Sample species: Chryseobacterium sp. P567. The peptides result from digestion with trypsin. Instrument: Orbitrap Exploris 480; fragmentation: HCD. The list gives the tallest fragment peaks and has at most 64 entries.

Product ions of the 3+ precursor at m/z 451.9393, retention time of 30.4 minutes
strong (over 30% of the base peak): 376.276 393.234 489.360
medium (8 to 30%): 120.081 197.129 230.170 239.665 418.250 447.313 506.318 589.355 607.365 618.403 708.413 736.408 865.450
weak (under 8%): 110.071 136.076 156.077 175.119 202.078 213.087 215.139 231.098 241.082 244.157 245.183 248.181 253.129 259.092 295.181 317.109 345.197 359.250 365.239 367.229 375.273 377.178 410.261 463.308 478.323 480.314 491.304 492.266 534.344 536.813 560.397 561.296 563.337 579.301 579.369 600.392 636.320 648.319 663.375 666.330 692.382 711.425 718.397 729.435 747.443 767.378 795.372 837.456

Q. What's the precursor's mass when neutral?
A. The m/z less the proton mass (1.00728), all multiplied by 3, is 1352.796 Da.

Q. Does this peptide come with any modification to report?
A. Yes, report a TMT 6/10/11-plex tag on the N-terminus and a TMT 6/10/11-plex tag on K7.

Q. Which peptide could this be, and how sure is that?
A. [TMT6plex]-YITEELK[TMT6plex]
Estimated confidence: high, 98%

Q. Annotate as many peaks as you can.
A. y1 +K[TMT6plex] = 376.28; y2 +L = 489.36; y2^2 = 245.18; y3 +E = 618.40; y4 +E = 747.44; b1 +[TMT6plex]-Y = 393.23; b2 +I = 506.32; b3 +T = 607.37; b4 +E = 736.41; b5 +E = 865.45; y1-NH3 = 359.25; y3-H2O = 600.39; y4-H2O = 729.44; b3-H2O = 589.36; b4-H2O = 718.40; a1 = 365.24; a2 = 478.32; a3 = 579.37; a4 = 708.41; a5 = 837.46; IT-H2O internal = 197.13; TE-H2O internal = 213.09; IT internal = 215.14; TE internal = 231.10; EE-H2O internal = 241.08; EE internal = 259.09; immonium Y = 136.08; intact tag = 230.17